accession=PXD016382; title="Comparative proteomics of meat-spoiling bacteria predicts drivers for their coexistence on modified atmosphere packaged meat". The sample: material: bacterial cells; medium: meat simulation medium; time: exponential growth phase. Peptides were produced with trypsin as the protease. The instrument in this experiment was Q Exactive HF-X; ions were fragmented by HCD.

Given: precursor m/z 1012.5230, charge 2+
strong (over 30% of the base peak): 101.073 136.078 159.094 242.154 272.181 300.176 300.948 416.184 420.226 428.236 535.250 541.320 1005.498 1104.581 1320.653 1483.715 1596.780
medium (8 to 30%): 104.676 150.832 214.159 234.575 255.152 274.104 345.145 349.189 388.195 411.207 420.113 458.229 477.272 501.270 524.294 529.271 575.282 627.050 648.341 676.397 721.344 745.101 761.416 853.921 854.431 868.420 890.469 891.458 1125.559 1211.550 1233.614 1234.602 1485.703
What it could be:
1) WLQLYSEVDELLDASSR	90%
Formula: C90H138N22O31
Error: +20.5 ppm
Backbone bonds with an ion: 13 of 16
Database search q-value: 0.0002
Fragment annotation: 349.19 y3; 420.23 y4; 535.25 y5; 648.34 y6; 761.42 y7; 890.47 y8; 1005.50 y9; 1104.58 y10; 1233.61 y11; 1320.65 y12; 1483.72 y13; 1596.78 y14; 300.18 b2; 428.24 b3; 541.32 b4; 853.92 y15-18^2; 411.21 b3-17; 524.29 b4-17; 272.18 a2; 214.16 internal-LQ-28; 242.15 internal-LQ; 101.07 immonium Q; 136.08 immonium Y; 159.09 immonium W